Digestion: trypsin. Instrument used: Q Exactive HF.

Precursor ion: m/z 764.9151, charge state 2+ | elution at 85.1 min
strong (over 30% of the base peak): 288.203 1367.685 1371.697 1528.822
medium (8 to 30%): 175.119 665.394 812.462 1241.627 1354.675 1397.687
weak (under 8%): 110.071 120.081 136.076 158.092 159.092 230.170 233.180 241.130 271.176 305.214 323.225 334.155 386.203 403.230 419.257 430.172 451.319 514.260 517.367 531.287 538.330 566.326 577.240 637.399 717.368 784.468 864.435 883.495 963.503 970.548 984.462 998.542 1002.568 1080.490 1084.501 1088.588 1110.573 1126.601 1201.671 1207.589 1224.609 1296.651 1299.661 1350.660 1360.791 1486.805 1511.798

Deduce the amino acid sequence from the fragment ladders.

The precursor at m/z 764.9151, charge 2+, has a neutral mass of 1527.816 Da.

y series, reading in from the C-terminus, initial value water plus a proton (19.018):
y1 175.119: +156.101 = R
y2 288.203: +113.084 = L/I
y3 403.230: +115.027 = D
y4 531.287: +128.057 = Q
y5 717.368: +186.081 = W
y6 864.435: +147.067 = F
y7 963.503: +99.068 = V
y8 1110.573: +147.070 = F
The gap from the last y ion to the whole peptide (MH+) is 418.25, which corresponds to N with the terminal +304.21

b series from the N-terminal end, starting value H+ (1.007):
b1 419.257: +418.250 = N with the terminal +304.21
b2 566.326: +147.069 = F
b3 665.394: +99.068 = V
b4 812.462: +147.068 = F
b5 998.542: +186.080 = W
b6 1126.601: +128.059 = Q
b7 1241.627: +115.026 = D
Delta (MH+ - H2O - last b): 269.19 = a gap that fits L/I + R (order open)

Match: (tmtpro)-NFVFWQDIR, calculated mass 1527.816 Da. These steps cannot tell L from I.

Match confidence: 0.99
Peak labels:
mz,ion
175.119,y1
288.203,y2
403.230,y3
531.287,y4
717.368,y5
864.435,y6
963.503,y7
1110.573,y8
419.257,b1
566.326,b2
665.394,b3
812.462,b4
998.542,b5
1126.601,b6
1241.627,b7
158.092,y1-NH3
271.176,y2-NH3
386.203,y3-NH3
514.260,y4-NH3
1224.609,b7-NH3
538.330,a2
637.399,a3
784.468,a4
970.548,a5
1528.822,prec
430.172,int(WQD)
577.240,int(FWQD)
120.081,F immonium
159.092,W immonium
305.214,whole tag